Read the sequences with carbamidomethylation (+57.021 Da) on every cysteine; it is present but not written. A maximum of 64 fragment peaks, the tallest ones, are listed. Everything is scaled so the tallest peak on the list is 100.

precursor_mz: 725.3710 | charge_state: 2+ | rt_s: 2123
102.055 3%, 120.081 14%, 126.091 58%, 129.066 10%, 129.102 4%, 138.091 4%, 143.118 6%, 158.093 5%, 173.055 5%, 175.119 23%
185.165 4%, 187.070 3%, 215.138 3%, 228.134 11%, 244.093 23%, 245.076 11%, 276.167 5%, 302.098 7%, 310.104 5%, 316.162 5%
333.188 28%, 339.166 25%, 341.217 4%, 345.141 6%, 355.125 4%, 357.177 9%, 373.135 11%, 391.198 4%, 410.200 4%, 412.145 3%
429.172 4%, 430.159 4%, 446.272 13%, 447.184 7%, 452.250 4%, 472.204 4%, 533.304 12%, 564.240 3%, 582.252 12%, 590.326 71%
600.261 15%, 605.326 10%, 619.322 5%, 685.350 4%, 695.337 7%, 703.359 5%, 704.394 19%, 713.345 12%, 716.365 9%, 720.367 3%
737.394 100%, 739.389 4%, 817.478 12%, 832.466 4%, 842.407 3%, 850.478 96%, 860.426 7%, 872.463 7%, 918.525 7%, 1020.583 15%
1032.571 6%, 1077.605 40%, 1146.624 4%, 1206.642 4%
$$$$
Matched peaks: 175.119 = y1 +R; 276.167 = y2 +T; 333.188 = y3 +G; 446.272 = y4 +I; 533.304 = y5 +S; 590.326 = y6 +G; 737.394 = y7 +F; 850.478 = y8 +L; 1020.583 = y9 +K[+42.0106]; 1077.605 = y10 +G; 1206.642 = y11 +E; 129.066 = b2 +AG; 244.093 = b3 +D; 373.135 = b4 +E; 430.159 = b5 +G; 600.261 = b6 +K[+42.0106]; 713.345 = b7 +L; 357.177 = b7++; 158.093 = y1-NH3; 316.162 = y3-NH3; 720.367 = y7-NH3; 832.466 = y8-H2O; 355.125 = b4-H2O; 412.145 = b5-H2O; 582.252 = b6-H2O; 695.337 = b7-H2O; 842.407 = b8-H2O; 345.141 = a4; 685.350 = a7; 716.365 = precursor-H2O++; 173.055 = internal GD; 187.070 = internal EG; 228.134 = internal GK[+42.0106]; 245.076 = internal DE; 302.098 = internal GDE; 341.217 = internal GK[+42.0106]L; 472.204 = internal DEGK[+42.0106]; 102.055 = imm(E); 120.081 = imm(F); 126.091 = imm(K(ac)-NH3); 143.118 = imm(K(ac))
Shortlist:
1. AGDEGK[+42.0106]LFGSIGTR: 90%
Mods: acetylation on K6
Explained intensity: 81%
Bonds covered: 12 of 13
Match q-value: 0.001
Order not shown by the fragments: A1-G2

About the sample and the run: The sample: method: data-dependent acquisition. Enzyme: trypsin. The peptide ions were fragmented by HCD.